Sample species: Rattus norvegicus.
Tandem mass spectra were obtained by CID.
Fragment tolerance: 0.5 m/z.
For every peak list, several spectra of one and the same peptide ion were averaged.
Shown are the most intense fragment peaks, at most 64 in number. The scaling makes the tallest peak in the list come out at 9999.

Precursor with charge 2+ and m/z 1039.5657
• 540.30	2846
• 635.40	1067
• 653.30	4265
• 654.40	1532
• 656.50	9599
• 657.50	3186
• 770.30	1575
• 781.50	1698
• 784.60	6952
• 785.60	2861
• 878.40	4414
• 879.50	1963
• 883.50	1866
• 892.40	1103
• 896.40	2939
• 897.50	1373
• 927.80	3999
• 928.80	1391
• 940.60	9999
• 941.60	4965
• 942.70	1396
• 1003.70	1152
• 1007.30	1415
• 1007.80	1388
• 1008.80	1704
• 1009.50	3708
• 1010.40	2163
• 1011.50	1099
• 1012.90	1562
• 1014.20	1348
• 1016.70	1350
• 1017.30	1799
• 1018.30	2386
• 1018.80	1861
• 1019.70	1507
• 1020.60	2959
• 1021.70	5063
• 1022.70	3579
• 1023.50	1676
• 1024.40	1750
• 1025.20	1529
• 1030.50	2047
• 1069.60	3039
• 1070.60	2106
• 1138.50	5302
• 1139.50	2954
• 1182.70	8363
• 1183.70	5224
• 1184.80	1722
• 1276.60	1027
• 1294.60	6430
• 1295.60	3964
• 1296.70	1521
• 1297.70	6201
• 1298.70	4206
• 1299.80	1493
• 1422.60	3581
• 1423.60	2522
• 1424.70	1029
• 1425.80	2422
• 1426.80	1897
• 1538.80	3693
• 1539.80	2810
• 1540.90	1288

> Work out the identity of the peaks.
y6 (656.50) | y7 (784.60) | y8 (883.50) | y9 (940.60) | y10 (1069.60) | y11 (1182.70) | y12 (1297.70) | y13 (1425.80) | y14 (1538.80) | y17^2 (927.80) | b5 (540.30) | b6 (653.30) | b7 (781.50) | b8 (896.40) | b9 (1009.50) | b10 (1138.50) | b12 (1294.60) | b13 (1422.60) | b8-H2O (878.40) | b12-H2O (1276.60) | parent-H2O^2 (1030.50) | b6 13C (654.40) | y6 13C (657.50) | y7 13C (785.60) | b8-H2O 13C (879.50) | b8 13C (897.50) | y9 13C (941.60) | b9 13C (1010.40) | y10 13C (1070.60) | b10 13C (1139.50) | y11 13C (1183.70) | b12 13C (1295.60) | y12 13C (1298.70) | b13 13C (1423.60) | y13 13C (1426.80) | y14 13C (1539.80)

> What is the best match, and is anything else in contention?
SHAEDLKDLEGVKPAVLTR
How sure: very high
Lower-ranked matches: n/a